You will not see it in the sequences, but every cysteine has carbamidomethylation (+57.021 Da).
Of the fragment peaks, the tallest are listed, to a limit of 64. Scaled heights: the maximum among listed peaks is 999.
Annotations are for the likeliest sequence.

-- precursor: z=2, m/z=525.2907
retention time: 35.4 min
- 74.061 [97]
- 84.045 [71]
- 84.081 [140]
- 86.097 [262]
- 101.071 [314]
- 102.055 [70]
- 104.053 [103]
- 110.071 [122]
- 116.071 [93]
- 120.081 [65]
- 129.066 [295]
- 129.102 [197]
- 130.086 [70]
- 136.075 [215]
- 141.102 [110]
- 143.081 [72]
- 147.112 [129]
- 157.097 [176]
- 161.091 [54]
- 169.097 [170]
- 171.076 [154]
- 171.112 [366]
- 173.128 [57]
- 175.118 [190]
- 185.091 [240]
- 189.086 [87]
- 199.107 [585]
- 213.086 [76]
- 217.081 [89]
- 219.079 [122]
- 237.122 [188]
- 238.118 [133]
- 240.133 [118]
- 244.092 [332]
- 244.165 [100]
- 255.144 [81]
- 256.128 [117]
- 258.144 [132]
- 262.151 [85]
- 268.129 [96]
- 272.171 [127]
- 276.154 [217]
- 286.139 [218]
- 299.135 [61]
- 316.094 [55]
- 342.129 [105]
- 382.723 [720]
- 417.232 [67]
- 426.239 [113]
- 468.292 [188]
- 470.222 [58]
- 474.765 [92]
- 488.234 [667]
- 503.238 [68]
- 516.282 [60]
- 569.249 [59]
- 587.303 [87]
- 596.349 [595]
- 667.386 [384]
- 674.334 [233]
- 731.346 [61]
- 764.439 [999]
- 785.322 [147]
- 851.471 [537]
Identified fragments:
| m/z | ion |
|---|---|
| 175.118 | y_1 |
| 272.171 | y_2 |
| 468.292 | y_4 |
| 596.349 | y_6 |
| 667.386 | y_7 |
| 764.439 | y_8 |
| 382.723 | y_8^2 |
| 851.471 | y_9 |
| 426.239 | y_9^2 |
| 474.765 | y_10^2 |
| 199.107 | b_2 |
| 286.139 | b_3 |
| 255.144 | y_2-NH3 |
| 417.232 | y_9-H2O^2 |
| 268.129 | b_3-H2O |
| 74.061 | a_1 |
| 171.112 | a_2 |
| 258.144 | a_3 |
| 516.282 | p-H2O^2 |
| 101.071 | AG-CO internal |
| 129.066 | AG internal |
| 141.102 | PA-CO internal |
| 143.081 | AA internal |
| 157.097 | PS-CO internal |
| 169.097 | PA internal |
| 185.091 | PS internal |
| 238.118 | SPA-H2O internal |
| 240.133 | PAA internal |
| 256.128 | SPA internal |
What it could be:
- TPSPAAGPVPR [0.99]
Elemental formula: C46H76N14O14 | Calculated mass: 1048.5665 Da | Precursor error: +0.3 ppm | Explained intensity: 61% | Bonds covered: 8 of 10 | From protein: Inactive phospholipase C-like protein 2 (Plcl2, Q8K394) | Taxon: Mus musculus | Neutral mass: 1048.567 Da | Residues whose order the peaks leave open: A6-G7, P8-V9

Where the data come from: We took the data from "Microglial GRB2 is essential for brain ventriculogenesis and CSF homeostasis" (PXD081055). The sample was obtained from Mus musculus. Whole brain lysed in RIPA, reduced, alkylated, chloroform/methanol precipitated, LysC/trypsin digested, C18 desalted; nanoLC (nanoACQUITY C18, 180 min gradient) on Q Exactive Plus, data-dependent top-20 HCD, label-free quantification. Recorded for this sample: material: whole brain; genotype: wild type (Grb2 fl/fl control). enzyme=trypsin. Acquisition: HCD on Q Exactive Plus.